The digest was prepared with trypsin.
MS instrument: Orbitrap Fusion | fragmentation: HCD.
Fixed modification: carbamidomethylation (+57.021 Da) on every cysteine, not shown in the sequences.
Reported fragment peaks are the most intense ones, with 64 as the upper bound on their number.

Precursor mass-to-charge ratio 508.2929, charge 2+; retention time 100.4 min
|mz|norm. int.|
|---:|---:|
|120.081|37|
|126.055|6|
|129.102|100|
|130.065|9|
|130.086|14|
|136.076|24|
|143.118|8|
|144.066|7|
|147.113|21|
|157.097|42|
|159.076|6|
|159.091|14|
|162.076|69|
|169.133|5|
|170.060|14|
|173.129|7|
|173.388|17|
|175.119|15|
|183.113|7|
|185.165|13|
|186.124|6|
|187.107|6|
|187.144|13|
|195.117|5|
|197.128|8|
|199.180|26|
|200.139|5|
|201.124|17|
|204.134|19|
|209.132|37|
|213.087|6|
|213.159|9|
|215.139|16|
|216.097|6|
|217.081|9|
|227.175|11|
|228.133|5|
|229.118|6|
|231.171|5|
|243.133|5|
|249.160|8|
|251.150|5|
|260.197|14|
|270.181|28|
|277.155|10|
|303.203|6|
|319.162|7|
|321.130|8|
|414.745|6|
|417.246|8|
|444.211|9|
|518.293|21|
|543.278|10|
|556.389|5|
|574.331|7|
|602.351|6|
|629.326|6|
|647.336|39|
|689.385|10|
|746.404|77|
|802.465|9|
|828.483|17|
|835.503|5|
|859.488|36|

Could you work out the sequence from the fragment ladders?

For precursor m/z 508.2929 and charge 2+: neutral mass 1014.571 Da.

y ladder from the C-terminus, baseline water + proton = 19.018:
y1 147.113: +128.095 = K
y2 204.134: +57.021 = G
y3 303.203: +99.069 = V
y4 417.246: +114.043 = N
y5 518.293: +101.047 = T
y6 647.336: +129.043 = E
y7 746.404: +99.068 = V
y8 859.488: +113.084 = L/I
Delta mass, final y ion to intact peptide (MH+): 156.09 = a mass that would fit R, or G + V

b ions read from the N-terminal end; the starting point is a proton (1.007):
b(n) 157.097: +156.090 = a mass that would fit R, or G + V
b(n) 270.181: +113.084 = L/I

So far the sequence reads [156.090 Da]LVETNVGK, with masses in place of the unread parts. Leu and Ile weigh the same, so both are written L.

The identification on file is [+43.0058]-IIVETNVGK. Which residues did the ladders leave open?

[+43.0058]-I accounts for the 156.090 gap (calc. 156.090).
The peptide's calculated mass is 1014.571 Da.

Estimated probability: 90%
Annotation: a_1 129.102; y_1-NH3 130.086; y_1 147.113; b_1 157.097; int(IV-CO) 185.165; y_2-H2O 186.124; y_2-NH3 187.107; int(VE-CO) 201.124; y_2 204.134; int(IV) 213.159; int(TN) 216.097; int(VE) 229.118; b_2 270.181; y_3 303.203; y_4 417.246; int(VETN) 444.211; y_5 518.293; y_6-H2O 629.326; y_6 647.336; y_7 746.404; y_8 859.488